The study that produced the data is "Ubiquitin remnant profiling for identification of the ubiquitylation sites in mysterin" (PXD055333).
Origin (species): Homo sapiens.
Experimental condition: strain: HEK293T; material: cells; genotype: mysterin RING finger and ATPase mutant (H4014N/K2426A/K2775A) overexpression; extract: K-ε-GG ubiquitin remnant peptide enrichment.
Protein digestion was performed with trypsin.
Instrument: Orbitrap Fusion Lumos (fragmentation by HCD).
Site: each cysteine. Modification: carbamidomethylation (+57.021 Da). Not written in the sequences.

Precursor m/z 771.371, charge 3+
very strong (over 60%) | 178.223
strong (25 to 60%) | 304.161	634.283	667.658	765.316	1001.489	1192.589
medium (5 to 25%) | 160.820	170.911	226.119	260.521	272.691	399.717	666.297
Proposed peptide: [Gln->pyro-Glu]-QISPQEFIHELK[GG]MGSADER (60%); alternatively something unlisted (40%)
Measured neutral mass: 2311.091 Da
Ions assigned:
ion	m/z
y6	634.283
y16 3+	667.658
y2	304.161
y7	765.316
b6	666.297